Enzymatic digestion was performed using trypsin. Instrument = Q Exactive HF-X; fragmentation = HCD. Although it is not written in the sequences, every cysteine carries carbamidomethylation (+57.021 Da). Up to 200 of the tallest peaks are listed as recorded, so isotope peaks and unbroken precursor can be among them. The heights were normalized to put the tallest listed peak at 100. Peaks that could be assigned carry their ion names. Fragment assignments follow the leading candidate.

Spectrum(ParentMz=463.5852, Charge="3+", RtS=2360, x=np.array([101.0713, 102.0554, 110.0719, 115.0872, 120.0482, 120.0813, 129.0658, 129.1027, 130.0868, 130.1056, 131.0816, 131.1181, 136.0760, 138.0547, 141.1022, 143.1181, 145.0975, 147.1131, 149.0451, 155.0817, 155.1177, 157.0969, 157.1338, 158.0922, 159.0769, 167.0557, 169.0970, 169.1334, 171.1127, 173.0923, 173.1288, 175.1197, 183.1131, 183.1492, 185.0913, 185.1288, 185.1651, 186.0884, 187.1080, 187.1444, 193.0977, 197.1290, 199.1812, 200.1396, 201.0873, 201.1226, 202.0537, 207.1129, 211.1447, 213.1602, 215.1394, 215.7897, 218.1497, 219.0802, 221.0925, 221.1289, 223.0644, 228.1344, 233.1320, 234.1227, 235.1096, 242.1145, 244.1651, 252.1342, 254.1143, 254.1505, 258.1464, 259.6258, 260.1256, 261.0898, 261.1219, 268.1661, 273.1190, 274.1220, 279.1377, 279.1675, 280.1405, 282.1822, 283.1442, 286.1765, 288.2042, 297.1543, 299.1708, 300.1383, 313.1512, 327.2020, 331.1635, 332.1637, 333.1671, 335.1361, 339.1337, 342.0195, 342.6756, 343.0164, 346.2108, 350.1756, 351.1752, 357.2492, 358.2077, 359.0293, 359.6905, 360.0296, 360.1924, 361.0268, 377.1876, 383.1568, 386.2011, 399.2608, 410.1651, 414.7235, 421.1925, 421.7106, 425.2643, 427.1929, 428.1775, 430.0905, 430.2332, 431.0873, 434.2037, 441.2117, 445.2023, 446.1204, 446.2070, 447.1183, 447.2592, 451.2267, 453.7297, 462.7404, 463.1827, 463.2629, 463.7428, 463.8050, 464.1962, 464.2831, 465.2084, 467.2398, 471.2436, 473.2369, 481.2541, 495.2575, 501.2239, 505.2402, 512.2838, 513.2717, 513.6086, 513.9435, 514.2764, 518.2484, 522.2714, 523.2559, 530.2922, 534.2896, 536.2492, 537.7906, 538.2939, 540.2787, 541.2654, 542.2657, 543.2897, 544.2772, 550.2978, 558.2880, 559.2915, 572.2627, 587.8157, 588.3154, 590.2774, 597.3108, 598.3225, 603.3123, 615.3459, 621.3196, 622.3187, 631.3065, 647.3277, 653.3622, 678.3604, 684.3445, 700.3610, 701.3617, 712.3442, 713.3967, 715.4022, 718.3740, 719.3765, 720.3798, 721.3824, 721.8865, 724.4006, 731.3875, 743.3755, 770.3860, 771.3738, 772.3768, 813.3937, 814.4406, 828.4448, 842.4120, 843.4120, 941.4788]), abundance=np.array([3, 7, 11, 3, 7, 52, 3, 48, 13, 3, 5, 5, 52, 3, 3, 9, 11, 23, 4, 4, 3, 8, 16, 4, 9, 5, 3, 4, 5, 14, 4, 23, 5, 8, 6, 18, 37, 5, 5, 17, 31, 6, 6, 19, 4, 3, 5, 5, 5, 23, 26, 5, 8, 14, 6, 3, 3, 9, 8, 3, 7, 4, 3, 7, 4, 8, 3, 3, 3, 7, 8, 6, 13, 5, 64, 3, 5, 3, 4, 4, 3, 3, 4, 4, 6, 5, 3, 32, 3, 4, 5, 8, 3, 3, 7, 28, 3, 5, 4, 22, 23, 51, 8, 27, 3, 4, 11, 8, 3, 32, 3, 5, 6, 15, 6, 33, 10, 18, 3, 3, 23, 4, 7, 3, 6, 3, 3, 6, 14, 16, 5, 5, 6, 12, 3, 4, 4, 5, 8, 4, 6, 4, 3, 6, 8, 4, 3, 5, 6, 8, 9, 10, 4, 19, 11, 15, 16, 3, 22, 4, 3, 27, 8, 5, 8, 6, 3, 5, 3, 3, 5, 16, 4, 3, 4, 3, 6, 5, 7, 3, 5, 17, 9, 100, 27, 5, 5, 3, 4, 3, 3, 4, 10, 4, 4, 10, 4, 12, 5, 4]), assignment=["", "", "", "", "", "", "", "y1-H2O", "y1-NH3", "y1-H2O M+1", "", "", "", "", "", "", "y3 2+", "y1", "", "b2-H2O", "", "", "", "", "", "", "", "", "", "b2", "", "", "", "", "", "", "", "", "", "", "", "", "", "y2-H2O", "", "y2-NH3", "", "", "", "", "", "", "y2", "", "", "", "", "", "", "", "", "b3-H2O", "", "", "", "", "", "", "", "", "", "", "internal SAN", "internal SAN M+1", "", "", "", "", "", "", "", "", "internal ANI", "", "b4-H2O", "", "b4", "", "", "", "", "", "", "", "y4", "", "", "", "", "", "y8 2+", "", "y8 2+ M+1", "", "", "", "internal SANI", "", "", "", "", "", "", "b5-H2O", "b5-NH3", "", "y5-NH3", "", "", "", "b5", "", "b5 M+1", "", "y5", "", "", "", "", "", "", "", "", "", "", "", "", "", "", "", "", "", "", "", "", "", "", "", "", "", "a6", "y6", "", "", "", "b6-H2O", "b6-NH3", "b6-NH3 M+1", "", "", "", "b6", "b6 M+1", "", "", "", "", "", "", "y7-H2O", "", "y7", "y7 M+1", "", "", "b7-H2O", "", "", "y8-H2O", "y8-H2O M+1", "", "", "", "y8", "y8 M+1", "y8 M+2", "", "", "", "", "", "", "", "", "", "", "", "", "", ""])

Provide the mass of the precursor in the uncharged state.
Computed: 1387.734 Da. Method: (m/z − 1.00728) × 3.

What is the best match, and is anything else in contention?
TASANIIPSSTGAAK
Confidence: 0.99
Close rivals: none

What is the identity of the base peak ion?
At m/z 718.3740: y8, corresponding to the last 8 residues (PSSTGAAK), charge 1+.

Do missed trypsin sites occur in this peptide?
Zero.

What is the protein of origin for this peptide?
Glyceraldehyde-3-phosphate dehydrogenase (GAP, D7FSU9), residues 243 to 257.